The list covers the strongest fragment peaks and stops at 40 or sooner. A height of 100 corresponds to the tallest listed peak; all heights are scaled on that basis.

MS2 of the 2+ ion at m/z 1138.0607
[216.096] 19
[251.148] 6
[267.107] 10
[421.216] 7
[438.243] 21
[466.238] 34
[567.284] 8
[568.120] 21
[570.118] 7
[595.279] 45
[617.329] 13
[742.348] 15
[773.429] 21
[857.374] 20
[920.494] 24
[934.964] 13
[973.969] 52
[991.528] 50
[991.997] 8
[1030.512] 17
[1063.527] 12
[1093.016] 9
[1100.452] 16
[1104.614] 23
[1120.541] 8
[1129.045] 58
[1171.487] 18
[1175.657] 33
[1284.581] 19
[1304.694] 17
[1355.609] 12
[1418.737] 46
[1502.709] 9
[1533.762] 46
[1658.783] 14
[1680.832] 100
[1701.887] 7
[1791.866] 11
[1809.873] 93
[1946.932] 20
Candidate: TNLHEFDNEALAFRPILGSM
Chance of being right: 0.99
Next best: -
Monoisotopic mass: 2274.1103 Da
Precursor mass error: -1.5 ppm
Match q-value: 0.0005
Species: Arabidopsis thaliana
Measured neutral mass: 2274.107 Da
Specificity: one end was not made by the enzyme
Residues whose order the peaks leave open: T1-N2, P15-I16, L17-S19
Peak labels: b_2 = 216.096, int(LH) = 251.148, int(HE) = 267.107, a_4 = 438.243, b_4 = 466.238, a_5 = 567.284, b_5 = 595.279, y_6 = 617.329, b_6 = 742.348, y_7 = 773.429, b_7 = 857.374, y_8 = 920.494, b_16 2+ = 934.964, y_17 2+ = 973.969, y_9 = 991.528, y_18 2+ = 1030.512, b_19 2+ = 1063.527, b_9 = 1100.452, y_10 = 1104.614, p-H2O 2+ = 1129.045, b_10 = 1171.487, y_11 = 1175.657, b_11 = 1284.581, y_12 = 1304.694, b_12 = 1355.609, y_13 = 1418.737, y_14 = 1533.762, b_14 = 1658.783, y_15 = 1680.832, y_16-H2O = 1791.866, y_16 = 1809.873, y_17 = 1946.932

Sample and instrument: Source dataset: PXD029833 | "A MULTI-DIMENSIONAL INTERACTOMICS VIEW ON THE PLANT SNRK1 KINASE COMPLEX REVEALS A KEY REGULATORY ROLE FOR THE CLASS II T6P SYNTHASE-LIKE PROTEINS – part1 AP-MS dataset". The material is from Arabidopsis thaliana. The enzyme used for digestion was trypsin.